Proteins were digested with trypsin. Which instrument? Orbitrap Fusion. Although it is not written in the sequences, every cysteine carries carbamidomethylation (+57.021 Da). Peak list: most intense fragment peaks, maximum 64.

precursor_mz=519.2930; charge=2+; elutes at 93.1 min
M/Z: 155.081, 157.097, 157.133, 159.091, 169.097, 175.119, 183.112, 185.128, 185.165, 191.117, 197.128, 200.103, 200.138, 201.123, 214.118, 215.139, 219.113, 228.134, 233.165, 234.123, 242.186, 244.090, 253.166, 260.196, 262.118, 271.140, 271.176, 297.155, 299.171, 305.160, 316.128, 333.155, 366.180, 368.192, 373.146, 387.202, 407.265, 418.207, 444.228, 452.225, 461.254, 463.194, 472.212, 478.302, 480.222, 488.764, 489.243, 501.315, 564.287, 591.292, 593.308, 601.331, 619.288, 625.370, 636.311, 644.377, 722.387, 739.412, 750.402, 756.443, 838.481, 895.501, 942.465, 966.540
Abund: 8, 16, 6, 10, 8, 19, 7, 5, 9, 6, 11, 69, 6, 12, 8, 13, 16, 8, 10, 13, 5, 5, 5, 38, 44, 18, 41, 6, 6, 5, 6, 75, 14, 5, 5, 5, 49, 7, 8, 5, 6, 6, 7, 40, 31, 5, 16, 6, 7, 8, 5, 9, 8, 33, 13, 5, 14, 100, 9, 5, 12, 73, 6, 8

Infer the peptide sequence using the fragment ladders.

Since the precursor at m/z 519.2930 has charge 2+, its neutral mass is 1036.571 Da.

Take water plus a proton (19.018) as the start and read the y series from the C-terminus:
y2 260.196: +241.178 = a gap, perhaps K + L/I
y3 407.265: +147.069 = F
y4 478.302: +71.037 = A
y5 625.370: +147.068 = F
y6 739.412: +114.042 = N
y7 838.481: +99.069 = V
y8 895.501: +57.020 = G
y9 966.540: +71.039 = A
Between the last y ion and the whole peptide (MH+): 71.04 = A

b series, N-terminal residue first, counted from a proton (1.007):
b(n) 200.103: +199.096 = a gap, perhaps A + Q
b(n) 299.171: +99.068 = V

Partial sequence: AAGVNFAF{241.178}.

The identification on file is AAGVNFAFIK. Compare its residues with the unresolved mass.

The gap of 241.178 is IK, calculated 241.179.
The peptide's calculated mass is 1036.571 Da.

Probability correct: 99%
Peak assignments: 157.097 [internal GV], 191.117 [internal FA-28], 200.103 [b3], 214.118 [internal VN], 219.113 [internal FA], 228.134 [internal AGV], 234.123 [internal NF-28], 242.186 [y2-18], 260.196 [y2], 262.118 [internal NF], 271.140 [internal GVN], 271.176 [a4], 299.171 [b4], 333.155 [internal NFA], 366.180 [internal FAF], 407.265 [y3], 418.207 [internal GVNF], 478.302 [y4], 480.222 [internal NFAF], 625.370 [y5], 722.387 [y6-17], 739.412 [y6], 838.481 [y7], 895.501 [y8], 966.540 [y9]